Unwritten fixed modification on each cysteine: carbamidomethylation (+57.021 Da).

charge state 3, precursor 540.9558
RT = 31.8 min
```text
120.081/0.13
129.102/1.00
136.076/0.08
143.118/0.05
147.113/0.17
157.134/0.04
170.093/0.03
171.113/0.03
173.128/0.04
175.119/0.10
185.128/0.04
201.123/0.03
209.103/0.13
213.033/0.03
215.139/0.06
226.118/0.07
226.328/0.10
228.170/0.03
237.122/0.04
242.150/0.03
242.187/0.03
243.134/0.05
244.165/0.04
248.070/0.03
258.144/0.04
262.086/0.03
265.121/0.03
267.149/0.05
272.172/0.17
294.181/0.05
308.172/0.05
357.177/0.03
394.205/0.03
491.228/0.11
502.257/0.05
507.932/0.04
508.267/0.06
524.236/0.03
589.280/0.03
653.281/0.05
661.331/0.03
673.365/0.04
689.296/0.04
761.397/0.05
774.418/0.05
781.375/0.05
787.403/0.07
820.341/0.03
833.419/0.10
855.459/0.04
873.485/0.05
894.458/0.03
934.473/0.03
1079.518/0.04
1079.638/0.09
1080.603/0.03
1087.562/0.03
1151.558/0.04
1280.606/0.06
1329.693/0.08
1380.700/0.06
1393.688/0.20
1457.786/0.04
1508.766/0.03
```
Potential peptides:
1) VKLEEQLKETM[Oxidation]EK [confident, 99%]
Monoisotopic mass: 1619.8440 Da
Intensity explained: 46%
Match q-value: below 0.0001
From protein: GrpE protein homolog 1, mitochondrial (Grpel1, P97576)
Protein positions: 65-77
Protein's organism: Rattus norvegicus
Measured neutral mass: 1619.846 Da
Order not shown by the fragments: E5-Q6, T10-E12
Peaks accounted for: [(129.10, "y1-H2O"), (1393.69, "y11"), (147.11, "y1"), (1329.69, "y11-CH4SO"), (508.27, "y12 3+ iso1"), (1280.61, "y10"), (781.38, "y6"), (761.40, "y12 2+"), (653.28, "y5"), (1457.79, "y12-CH4SO"), (507.93, "y12 3+"), (258.14, "y2-H2O"), (1151.56, "y9"), (524.24, "y4"), (894.46, "y7"), (1080.60, "b9-NH3"), (1087.56, "y9-CH4SO"), (589.28, "y5-CH4SO"), (228.17, "b2")]
Probably co-isolated: AHVIGIPCSK [z=2] - b2 209.10, b3 308.17, y4 491.23, y6 661.33, y7 774.42, y8 873.49

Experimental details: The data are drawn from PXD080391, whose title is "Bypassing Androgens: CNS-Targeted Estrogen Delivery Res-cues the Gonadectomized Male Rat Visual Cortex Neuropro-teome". The sample was sourced from Rattus norvegicus. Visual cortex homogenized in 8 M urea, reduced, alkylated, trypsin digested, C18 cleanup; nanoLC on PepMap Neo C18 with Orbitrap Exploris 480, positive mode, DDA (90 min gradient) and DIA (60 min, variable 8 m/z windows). Sample conditions: strain: Brown Norway; material: visual cortex; treatment: orchiectomy. The proteins underwent trypsin digestion. Note that the instrument was Orbitrap Exploris 480.